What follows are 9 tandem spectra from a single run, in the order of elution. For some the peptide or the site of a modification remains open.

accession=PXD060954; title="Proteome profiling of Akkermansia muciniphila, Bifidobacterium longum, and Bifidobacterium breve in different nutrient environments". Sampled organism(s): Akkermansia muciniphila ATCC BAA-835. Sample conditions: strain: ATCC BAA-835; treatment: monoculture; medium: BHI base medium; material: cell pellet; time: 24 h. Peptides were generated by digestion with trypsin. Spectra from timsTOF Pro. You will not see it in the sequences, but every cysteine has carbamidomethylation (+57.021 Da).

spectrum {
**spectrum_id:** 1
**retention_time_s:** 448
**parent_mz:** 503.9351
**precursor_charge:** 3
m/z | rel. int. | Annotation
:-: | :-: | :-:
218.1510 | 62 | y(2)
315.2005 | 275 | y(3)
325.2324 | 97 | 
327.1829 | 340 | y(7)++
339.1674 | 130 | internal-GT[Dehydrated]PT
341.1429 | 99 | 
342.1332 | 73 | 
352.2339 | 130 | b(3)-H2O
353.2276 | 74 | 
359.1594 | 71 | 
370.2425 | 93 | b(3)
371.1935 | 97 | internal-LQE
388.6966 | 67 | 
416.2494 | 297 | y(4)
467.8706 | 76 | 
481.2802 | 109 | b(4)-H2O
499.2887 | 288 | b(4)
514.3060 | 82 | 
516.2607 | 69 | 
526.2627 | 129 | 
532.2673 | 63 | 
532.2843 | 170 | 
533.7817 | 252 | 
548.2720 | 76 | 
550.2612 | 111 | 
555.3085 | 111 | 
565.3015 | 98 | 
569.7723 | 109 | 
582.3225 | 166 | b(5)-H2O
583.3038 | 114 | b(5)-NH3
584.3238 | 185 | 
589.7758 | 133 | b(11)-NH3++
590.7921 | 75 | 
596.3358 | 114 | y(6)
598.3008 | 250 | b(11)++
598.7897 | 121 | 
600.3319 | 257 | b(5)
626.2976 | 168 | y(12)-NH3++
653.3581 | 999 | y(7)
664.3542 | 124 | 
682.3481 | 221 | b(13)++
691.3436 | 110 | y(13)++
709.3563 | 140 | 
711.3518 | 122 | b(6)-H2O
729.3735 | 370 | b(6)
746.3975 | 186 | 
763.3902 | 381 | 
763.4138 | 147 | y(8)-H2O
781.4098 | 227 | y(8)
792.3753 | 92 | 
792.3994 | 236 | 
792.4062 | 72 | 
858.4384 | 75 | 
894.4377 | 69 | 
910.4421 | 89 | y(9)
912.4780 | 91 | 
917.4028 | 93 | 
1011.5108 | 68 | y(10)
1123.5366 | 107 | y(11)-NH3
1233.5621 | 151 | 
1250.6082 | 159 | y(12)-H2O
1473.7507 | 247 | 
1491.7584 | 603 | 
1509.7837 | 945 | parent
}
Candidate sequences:
* KLQETEQGT[Dehydrated]PTPAK (medium, 80%)
* KLQETEQGTPT[Dehydrated]PAK (very low, 5%)
Source protein: Transporter, hydrophobe/amphiphile efflux-1 (HAE1) family (Amuc_0220, B2UMB4) | Measured neutral mass: 1508.783 Da

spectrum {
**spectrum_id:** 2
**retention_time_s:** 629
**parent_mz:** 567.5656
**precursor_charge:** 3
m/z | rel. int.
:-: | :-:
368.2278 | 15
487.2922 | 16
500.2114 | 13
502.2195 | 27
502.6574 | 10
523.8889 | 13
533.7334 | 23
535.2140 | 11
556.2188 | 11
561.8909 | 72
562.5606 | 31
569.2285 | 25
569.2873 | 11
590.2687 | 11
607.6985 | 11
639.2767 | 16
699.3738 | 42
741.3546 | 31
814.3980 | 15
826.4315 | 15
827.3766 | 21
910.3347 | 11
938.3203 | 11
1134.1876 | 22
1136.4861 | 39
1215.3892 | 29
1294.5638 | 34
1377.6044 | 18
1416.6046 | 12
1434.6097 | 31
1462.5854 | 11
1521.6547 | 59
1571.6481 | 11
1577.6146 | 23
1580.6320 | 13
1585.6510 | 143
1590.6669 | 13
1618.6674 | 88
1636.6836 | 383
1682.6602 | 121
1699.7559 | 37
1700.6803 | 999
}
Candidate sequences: unassigned
Measured neutral mass: 1699.675 Da

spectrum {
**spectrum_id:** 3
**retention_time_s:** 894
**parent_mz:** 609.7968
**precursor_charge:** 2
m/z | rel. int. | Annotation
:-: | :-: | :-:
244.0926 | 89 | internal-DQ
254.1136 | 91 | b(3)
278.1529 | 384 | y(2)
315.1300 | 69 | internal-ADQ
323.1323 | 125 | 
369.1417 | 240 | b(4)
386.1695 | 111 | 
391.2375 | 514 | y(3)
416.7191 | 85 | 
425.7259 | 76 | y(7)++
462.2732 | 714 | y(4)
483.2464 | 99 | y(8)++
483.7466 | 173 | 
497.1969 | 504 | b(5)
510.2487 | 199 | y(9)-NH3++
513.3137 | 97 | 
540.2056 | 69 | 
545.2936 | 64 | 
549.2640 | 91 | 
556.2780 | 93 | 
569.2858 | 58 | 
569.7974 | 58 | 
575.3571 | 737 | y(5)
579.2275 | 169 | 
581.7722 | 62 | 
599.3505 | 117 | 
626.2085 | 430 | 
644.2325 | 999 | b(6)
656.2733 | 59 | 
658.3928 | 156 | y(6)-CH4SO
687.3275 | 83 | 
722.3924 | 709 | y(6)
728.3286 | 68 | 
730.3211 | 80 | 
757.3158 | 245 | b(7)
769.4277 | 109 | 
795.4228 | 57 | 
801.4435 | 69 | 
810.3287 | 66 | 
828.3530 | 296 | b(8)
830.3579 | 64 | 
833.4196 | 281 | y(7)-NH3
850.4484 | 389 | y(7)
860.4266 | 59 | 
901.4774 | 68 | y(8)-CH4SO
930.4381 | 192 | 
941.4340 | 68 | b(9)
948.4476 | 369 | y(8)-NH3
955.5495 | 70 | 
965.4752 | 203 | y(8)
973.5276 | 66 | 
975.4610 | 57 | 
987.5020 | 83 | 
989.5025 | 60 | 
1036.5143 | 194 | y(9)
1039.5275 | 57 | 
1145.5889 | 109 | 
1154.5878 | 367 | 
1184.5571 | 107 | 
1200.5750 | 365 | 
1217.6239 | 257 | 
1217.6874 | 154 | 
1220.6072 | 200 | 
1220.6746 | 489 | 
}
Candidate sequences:
* [Glu->pyro-Glu]-EAADQM[Oxidation]LALMK (medium, 75%)
Measured neutral mass: 1217.579 Da

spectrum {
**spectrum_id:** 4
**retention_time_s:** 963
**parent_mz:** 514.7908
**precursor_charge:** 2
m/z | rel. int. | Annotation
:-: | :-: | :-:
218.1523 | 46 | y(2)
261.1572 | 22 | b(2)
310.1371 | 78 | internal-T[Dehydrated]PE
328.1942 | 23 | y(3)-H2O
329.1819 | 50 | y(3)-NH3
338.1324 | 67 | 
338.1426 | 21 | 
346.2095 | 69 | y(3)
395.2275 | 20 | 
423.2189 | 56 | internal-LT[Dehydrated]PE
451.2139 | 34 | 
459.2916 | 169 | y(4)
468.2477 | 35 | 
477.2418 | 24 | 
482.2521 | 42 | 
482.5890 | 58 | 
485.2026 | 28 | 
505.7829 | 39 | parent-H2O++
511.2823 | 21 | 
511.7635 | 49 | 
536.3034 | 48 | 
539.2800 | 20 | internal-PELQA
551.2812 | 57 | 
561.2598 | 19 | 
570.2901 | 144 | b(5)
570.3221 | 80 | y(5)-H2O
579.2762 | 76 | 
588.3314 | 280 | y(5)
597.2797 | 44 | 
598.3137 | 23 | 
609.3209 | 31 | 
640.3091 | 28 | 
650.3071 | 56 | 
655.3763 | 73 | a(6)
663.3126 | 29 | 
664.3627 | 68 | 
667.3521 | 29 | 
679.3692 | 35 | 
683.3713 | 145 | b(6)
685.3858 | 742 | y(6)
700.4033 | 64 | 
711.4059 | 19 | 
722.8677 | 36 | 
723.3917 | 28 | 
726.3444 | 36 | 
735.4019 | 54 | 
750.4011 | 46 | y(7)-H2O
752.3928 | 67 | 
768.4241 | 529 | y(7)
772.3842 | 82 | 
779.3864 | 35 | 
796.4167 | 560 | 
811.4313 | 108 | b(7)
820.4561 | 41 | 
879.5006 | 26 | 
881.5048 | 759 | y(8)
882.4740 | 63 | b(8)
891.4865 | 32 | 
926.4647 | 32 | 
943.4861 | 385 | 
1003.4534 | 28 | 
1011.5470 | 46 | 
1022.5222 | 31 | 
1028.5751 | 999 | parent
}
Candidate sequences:
* FLT[Dehydrated]PELQAK (fairly high, 90%)
Calculated mass: 1027.5702 Da | Source protein: Uncharacterized protein (Amuc_0126, B2ULS6) | Measured neutral mass: 1027.567 Da

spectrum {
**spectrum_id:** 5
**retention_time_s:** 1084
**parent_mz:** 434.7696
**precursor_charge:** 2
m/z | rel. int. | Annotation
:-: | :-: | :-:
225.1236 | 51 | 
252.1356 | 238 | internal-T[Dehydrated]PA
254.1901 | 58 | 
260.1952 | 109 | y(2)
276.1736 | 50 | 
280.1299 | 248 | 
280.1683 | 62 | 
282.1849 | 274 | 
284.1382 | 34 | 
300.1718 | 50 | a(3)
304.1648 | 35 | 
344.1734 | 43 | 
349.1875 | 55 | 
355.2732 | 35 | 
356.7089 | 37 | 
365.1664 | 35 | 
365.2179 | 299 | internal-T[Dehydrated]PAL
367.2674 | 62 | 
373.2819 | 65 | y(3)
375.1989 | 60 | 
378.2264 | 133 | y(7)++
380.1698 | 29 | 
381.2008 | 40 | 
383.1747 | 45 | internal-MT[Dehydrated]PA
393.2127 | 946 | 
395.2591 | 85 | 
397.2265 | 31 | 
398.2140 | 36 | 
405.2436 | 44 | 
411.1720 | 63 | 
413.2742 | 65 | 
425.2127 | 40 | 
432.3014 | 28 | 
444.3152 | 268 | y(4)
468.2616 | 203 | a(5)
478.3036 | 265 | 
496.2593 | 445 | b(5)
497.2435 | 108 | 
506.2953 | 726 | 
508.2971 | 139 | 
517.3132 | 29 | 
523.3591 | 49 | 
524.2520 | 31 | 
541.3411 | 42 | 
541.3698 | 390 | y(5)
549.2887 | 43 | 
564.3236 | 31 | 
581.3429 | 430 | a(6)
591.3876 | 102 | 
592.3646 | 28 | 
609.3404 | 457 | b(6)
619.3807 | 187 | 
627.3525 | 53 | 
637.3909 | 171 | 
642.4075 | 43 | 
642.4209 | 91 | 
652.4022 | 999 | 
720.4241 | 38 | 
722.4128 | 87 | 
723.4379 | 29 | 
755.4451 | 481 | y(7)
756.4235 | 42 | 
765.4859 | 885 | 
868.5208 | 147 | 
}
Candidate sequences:
* LMT[Dehydrated]PALLK (fairly high, 85%)
Calculated mass: 867.5252 Da | Source protein: Uncharacterized protein (Amuc_1213, B2URF3) | Measured neutral mass: 867.525 Da

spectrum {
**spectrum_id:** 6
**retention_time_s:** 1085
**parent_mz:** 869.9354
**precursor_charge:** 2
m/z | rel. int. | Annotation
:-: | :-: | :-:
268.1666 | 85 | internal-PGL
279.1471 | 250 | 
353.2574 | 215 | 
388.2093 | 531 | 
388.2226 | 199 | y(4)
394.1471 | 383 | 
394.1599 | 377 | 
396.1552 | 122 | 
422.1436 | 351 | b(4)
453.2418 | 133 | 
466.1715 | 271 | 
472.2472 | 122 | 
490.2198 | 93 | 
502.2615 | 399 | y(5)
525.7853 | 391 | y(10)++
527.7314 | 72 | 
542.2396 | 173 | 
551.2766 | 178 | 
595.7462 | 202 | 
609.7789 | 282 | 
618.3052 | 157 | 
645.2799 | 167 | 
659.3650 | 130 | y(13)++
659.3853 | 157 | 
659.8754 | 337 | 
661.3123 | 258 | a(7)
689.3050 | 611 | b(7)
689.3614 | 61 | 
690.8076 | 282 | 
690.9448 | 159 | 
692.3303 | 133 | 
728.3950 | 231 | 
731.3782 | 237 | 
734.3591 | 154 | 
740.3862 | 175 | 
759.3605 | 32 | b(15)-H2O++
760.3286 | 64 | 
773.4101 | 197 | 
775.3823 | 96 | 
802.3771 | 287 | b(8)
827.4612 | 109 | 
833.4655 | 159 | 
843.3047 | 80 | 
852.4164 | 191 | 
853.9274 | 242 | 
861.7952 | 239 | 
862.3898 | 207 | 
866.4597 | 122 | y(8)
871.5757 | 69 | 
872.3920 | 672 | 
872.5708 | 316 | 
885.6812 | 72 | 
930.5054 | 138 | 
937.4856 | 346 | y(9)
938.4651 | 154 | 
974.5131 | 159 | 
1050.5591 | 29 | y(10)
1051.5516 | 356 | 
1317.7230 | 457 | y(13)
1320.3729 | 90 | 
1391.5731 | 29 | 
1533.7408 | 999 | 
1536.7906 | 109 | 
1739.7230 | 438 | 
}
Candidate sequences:
* GFGCPGLIAVHQNPSGK (low, 55%)
Measured neutral mass: 1737.856 Da

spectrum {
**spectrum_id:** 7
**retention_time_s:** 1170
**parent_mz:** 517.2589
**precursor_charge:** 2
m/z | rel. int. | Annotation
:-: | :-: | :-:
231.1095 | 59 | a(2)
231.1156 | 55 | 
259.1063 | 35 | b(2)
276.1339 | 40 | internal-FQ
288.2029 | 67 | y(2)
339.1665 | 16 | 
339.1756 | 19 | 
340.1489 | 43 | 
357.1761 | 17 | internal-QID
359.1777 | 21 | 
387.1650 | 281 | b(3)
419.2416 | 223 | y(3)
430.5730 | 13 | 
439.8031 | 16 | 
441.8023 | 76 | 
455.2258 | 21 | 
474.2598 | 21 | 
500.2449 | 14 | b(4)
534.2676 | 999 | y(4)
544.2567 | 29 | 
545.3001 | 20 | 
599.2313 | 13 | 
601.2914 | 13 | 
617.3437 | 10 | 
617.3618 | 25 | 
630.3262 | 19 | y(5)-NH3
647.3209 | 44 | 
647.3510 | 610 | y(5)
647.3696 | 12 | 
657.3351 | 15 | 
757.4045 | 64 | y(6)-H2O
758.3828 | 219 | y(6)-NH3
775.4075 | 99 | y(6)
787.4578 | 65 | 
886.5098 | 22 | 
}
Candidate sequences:
* [Glu->pyro-Glu]-EFQIDMLR (medium, 75%)
Measured neutral mass: 1032.503 Da

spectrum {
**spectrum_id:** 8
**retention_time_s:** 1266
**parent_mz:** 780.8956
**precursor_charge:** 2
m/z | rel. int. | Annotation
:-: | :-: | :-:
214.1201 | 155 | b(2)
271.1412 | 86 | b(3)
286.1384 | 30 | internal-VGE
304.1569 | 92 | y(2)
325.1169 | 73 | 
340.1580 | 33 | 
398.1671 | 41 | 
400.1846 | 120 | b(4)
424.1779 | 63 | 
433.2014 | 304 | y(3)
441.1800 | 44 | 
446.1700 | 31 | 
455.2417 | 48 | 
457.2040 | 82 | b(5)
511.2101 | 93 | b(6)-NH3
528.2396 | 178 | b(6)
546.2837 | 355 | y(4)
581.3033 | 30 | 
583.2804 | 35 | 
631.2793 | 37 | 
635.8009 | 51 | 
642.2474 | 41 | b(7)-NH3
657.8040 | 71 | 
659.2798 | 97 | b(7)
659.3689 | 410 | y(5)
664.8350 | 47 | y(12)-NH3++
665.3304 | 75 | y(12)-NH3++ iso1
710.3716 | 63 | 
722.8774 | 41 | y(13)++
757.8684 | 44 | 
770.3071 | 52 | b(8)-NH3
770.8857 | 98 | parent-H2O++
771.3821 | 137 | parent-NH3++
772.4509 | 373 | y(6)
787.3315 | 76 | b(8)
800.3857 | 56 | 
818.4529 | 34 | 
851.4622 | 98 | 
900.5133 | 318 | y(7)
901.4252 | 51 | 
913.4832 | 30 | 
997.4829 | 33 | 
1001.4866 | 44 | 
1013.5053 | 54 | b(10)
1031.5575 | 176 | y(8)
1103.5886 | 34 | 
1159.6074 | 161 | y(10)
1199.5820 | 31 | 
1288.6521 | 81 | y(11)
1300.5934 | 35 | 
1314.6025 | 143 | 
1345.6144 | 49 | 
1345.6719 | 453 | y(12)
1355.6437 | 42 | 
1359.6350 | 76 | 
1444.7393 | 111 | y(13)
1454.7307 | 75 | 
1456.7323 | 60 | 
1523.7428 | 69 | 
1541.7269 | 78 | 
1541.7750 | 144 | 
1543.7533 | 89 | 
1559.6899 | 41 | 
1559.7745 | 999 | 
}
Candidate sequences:
* NVGEGAMQILLEER selected as M+2 (high, 99%)
Calculated mass: 1557.7821 Da | Source protein: DNA polymerase III subunit alpha (Amuc_0374, B2UNA1) | Measured neutral mass: 1559.777 Da (M+2 peak)

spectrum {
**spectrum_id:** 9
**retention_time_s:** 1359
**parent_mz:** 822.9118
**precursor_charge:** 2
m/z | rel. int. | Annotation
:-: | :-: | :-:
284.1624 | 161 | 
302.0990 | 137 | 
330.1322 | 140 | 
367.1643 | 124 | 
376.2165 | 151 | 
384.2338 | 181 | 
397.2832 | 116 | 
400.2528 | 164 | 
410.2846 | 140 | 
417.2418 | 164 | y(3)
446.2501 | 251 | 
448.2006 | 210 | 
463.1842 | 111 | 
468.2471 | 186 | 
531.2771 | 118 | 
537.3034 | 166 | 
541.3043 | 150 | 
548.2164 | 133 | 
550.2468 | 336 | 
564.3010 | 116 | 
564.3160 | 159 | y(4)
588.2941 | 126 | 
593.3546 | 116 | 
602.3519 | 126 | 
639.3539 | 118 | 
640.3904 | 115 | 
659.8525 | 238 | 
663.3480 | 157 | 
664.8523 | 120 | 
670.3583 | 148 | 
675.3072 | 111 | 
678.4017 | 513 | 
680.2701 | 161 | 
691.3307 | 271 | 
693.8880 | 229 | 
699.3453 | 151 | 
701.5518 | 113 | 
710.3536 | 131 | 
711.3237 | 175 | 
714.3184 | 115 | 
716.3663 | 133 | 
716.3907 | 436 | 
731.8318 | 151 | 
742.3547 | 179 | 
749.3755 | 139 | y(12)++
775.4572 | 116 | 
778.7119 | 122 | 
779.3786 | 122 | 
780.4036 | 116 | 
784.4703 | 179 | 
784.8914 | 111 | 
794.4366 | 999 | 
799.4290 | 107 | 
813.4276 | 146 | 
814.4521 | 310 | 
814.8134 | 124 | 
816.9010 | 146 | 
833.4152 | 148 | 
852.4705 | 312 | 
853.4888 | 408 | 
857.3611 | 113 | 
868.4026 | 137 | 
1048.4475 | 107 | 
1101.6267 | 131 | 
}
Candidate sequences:
* FTEAEYNLLFIER (low, 45%)
Measured neutral mass: 1643.809 Da